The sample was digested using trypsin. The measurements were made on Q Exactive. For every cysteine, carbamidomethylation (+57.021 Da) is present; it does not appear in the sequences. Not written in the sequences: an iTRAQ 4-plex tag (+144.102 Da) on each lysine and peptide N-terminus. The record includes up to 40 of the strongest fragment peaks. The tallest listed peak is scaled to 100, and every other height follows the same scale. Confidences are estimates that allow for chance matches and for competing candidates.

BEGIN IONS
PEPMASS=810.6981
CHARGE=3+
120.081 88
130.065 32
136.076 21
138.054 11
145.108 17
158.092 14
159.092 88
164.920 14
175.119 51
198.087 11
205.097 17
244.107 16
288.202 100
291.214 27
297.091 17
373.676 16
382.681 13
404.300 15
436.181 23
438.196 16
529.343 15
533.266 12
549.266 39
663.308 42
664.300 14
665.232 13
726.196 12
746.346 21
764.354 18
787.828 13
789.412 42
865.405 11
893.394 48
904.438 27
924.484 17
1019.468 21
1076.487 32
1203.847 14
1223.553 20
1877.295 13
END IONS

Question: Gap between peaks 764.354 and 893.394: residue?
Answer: The observed gap, 129.040, agrees with the residue mass of glutamate (E), 129.043.

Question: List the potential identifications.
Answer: MCINTEWGAFGDDGSLEDIR
Conf.: 99%
Other contenders: none in contention

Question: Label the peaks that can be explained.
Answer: [(175.119, "y1"), (288.202, "y2"), (789.412, "y7"), (904.438, "y8"), (1019.468, "y9"), (1076.487, "y10"), (1223.553, "y11"), (436.181, "b2"), (549.266, "b3"), (663.308, "b4"), (764.354, "b5"), (893.394, "b6"), (158.092, "y1-NH3"), (746.346, "b5-H2O"), (865.405, "a6"), (205.097, "internal FG"), (244.107, "internal WG"), (120.081, "imm(F)"), (159.092, "imm(W)"), (145.108, "whole tag")]

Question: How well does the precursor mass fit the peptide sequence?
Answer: The theoretical value, m/z 810.6989, yields a relative error of -1.0 ppm.

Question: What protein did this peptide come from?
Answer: Hexokinase-1 (Hk1, P17710), residues 311 to 330.

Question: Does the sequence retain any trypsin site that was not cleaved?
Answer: No missed cleavages.

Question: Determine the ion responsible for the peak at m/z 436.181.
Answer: The peak at m/z 436.181 is the ion b2, which here means the first 2 residues (MC), charge 1+.